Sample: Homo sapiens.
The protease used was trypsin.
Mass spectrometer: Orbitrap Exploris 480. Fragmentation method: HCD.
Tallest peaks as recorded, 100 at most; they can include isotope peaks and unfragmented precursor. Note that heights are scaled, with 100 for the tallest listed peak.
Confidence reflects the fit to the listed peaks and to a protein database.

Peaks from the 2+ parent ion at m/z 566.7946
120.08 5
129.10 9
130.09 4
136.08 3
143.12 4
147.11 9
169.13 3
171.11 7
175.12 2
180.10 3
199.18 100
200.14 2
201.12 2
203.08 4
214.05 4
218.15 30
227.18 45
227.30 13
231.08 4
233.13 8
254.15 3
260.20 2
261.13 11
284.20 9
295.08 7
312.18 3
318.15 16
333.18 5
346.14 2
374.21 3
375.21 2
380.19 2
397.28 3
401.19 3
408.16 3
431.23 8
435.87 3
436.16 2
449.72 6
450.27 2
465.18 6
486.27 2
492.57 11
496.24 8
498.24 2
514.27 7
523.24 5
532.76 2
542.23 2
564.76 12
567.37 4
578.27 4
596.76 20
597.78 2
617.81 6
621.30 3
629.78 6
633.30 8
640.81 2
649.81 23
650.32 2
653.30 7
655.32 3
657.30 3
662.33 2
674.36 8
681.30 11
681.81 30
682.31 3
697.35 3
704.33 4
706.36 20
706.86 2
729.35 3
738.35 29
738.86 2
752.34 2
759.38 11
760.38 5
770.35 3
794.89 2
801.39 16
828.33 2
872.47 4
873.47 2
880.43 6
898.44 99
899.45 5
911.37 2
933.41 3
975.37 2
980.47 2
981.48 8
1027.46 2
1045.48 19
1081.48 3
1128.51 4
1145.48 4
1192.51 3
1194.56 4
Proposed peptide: M[Oxidation]ILPPQFDR (90%)
Formula: C51H81N13O14S; Calculated monoisotopic mass: 1131.5747 Da; Bonds covered: 4 of 8; Protein match: Prolyl endopeptidase FAP (FAP, Q12884); Location: 522-530; Organism: Homo sapiens; Neutral mass: 1131.575 Da; Order not shown by the fragments: M1-I2, P5-D8
Peak annotations: {"175.12": "y(1)", "662.33": "y(5)", "759.38": "y(6)", "380.19": "y(6)++", "872.47": "y(7)", "261.13": "b(2)", "374.21": "b(3)", "233.13": "a(2)", "120.08": "imm F", "375.21": "b(3) iso1", "760.38": "y(6) iso1", "873.47": "y(7) iso1"}